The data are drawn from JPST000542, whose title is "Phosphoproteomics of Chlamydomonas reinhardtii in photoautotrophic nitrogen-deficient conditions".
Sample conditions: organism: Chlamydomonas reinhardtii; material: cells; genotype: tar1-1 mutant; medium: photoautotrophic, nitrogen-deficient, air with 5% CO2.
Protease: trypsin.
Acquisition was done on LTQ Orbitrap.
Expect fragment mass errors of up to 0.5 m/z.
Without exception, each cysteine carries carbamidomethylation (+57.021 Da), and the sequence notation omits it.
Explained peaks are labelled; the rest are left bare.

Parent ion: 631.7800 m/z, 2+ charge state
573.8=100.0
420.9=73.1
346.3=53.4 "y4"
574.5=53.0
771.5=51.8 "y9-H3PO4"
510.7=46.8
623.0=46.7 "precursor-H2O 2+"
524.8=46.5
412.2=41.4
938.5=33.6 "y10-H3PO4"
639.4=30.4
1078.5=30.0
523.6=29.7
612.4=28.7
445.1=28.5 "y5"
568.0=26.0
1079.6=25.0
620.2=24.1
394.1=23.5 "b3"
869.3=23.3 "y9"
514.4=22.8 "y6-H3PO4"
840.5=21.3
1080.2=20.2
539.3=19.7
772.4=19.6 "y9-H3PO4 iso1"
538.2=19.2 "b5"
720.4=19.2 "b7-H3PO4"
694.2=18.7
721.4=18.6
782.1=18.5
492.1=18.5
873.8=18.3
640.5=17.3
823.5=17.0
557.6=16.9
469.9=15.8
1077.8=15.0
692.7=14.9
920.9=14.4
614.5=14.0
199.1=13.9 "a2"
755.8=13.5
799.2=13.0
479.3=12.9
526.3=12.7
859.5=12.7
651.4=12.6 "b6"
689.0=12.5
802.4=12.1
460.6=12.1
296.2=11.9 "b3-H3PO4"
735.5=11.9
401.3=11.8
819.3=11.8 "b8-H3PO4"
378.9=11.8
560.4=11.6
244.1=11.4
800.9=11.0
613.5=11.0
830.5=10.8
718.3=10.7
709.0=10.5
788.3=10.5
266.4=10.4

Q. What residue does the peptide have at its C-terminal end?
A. Arginine (R)

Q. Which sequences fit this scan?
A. LLS[Phospho]GSLS[Phospho]VGGGR
Conf.: high, 98%
Alternatives: none

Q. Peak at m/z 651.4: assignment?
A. The signal at m/z 651.4 is annotated b6: the first 6 residues (LLSGSL), charge 1+.